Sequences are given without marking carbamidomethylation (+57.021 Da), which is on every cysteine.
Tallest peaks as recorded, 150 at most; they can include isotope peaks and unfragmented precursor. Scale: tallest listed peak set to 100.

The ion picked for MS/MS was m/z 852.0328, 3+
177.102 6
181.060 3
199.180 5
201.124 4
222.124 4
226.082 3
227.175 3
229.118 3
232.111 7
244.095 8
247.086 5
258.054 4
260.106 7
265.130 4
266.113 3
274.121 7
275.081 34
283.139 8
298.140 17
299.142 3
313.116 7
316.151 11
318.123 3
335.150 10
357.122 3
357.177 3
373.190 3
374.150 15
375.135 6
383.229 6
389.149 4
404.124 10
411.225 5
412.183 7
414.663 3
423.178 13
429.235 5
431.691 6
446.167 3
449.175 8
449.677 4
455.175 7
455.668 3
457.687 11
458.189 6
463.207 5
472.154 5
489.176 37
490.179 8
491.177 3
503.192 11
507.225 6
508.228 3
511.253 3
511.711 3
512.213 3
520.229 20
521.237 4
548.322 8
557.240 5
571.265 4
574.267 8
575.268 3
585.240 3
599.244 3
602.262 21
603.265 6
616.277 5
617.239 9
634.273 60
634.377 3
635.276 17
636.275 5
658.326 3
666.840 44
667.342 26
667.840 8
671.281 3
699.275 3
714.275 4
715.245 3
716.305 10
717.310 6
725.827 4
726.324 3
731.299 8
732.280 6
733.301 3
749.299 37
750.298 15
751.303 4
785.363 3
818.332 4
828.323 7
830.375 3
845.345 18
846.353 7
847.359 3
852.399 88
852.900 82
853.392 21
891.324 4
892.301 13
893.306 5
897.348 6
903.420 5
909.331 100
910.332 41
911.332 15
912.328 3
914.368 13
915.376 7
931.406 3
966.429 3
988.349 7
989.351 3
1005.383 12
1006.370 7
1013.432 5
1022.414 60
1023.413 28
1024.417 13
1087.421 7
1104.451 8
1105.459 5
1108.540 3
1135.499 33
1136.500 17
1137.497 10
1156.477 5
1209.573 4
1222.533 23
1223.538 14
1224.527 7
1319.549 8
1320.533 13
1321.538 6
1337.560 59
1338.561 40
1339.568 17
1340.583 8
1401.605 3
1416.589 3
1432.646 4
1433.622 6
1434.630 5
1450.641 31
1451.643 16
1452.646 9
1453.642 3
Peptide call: NCVDINECVLN[Deamidated]SLLCDNGQCR
Conf.: confident
Modifications: deamidation on N11 | Calculated monoisotopic mass: 2553.0716 Da | Precursor error: +1.9 ppm | Share of listed intensity explained: 68%
Explained peaks: 335.150 is y2, 463.207 is y3, 232.111 is y3^2, 520.229 is y4, 634.273 is y5, 749.299 is y6, 909.331 is y7, 1022.414 is y8, 511.711 is y8^2, 1135.499 is y9, 1222.533 is y10, 1337.560 is y11, 1450.641 is y12, 725.827 is y12^2, 275.081 is b2, 374.150 is b3, 489.176 is b4, 602.262 is b5, 716.305 is b6, 845.345 is b7, 1005.383 is b8, 1104.451 is b9, 318.123 is y2-NH3, 732.280 is y6-NH3, 891.324 is y7-H2O, 892.301 is y7-NH3, 446.167 is y7-H2O^2, 503.192 is y8-NH3^2, 1319.549 is y11-H2O, 1320.533 is y11-NH3, 1433.622 is y12-NH3, 258.054 is b2-NH3, 357.122 is b3-NH3, 472.154 is b4-NH3, 585.240 is b5-NH3, 699.275 is b6-NH3, 828.323 is b7-NH3, 988.349 is b8-NH3, 1087.421 is b9-NH3, 247.086 is a2, 574.267 is a5, 199.180 is int(LL-CO), 201.124 is int(SL), 226.082 is int(NE-H2O), 227.175 is int(LL), 229.118 is int(DI), 244.095 is int(NE), 260.106 is int(CV), 274.121 is int(LC), 298.140 is int(LN[Deamidated]S-H2O), 316.151 is int(LN[Deamidated]S), 357.177 is int(INE), 373.190 is int(CVL), 375.135 is int(CVD), 389.149 is int(ECV), 404.124 is int(NEC), 429.235 is int(LN[Deamidated]SL), 299.142 is int(LN[Deamidated]S-H2O) 13C, 490.179 is b4 13C, 512.213 is y8^2 13C, 521.237 is y4 13C, 575.268 is a5 13C, 603.265 is b5 13C, 635.276 is y5 13C, 636.275 is y5 13C2, 717.310 is b6 13C, 726.324 is y12^2 13C, 750.298 is y6 13C, 751.303 is y6 13C2, 846.353 is b7 13C, 847.359 is b7 13C2, 893.306 is y7-NH3 13C, 910.332 is y7 13C, 911.332 is y7 13C2, 912.328 is y7 13C3, 989.351 is b8-NH3 13C, 1023.413 is y8 13C, 1024.417 is y8 13C2, 1105.459 is b9 13C, 1136.500 is y9 13C, 1137.497 is y9 13C2, 1223.538 is y10 13C, 1321.538 is y11-NH3 13C, 1338.561 is y11 13C, 1339.568 is y11 13C2, 1434.630 is y12-NH3 13C, 1451.643 is y12 13C, 1452.646 is y12 13C2, 1453.642 is y12 13C3

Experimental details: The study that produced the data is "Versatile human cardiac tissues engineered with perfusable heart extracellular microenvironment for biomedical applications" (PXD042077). The sample analysed here came from Sus scrofa domesticus. Recorded for this sample: material: decellularized heart extracellular matrix hydrogel. Protein cleavage by trypsin. The measurements used Q Exactive HF as the mass spectrometer and HCD for fragmentation.